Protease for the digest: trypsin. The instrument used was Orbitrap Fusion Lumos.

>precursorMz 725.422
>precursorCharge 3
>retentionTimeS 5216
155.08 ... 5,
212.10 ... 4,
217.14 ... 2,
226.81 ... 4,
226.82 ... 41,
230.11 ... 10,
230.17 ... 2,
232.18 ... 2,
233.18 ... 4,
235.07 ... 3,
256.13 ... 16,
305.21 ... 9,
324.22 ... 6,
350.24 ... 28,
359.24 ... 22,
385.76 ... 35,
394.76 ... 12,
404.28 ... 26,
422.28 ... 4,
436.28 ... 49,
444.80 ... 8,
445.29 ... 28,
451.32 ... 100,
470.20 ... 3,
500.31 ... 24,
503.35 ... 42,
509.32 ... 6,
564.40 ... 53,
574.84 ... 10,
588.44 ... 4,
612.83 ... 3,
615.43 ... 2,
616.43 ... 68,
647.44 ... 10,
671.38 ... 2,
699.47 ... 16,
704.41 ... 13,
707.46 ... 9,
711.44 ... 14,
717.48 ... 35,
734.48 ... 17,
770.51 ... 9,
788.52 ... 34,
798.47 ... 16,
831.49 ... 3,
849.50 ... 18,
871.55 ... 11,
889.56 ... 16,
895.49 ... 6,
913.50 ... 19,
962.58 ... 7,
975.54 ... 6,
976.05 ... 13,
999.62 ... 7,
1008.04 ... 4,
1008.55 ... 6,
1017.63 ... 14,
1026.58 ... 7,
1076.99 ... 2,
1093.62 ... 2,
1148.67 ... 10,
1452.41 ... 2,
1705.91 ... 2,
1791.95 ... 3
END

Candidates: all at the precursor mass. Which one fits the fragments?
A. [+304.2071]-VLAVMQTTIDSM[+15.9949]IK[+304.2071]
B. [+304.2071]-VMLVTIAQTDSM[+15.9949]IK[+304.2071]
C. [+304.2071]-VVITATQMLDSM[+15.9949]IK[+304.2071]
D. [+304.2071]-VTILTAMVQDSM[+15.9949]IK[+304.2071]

Answer C: [+304.2071]-VVITATQMLDSM[+15.9949]IK[+304.2071]. Compare the matched b and y ions: 8 for A, 6 for B, 14 for C and 6 for D.

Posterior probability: 90%
Identified fragments:
451.32,y1
616.43,b3
564.40,y2
503.35,b2
717.48,b4
788.52,b5
404.28,b1
913.50,y5
849.50,y5-64
734.48,y4-64
699.47,b4-18
798.47,y4
889.56,b6
711.44,y3
1017.63,b7
871.55,b6-18
647.44,y3-64
230.11,int TQ
1148.67,b8
770.51,b5-18
305.21,tag ion
999.62,b7-18
962.58,y6-64
1026.58,y6
895.49,y5-18
212.10,int TQ-18
588.44,a3
235.07,int SM[+15.9949]
1093.62,y7-64
1705.91,b13-18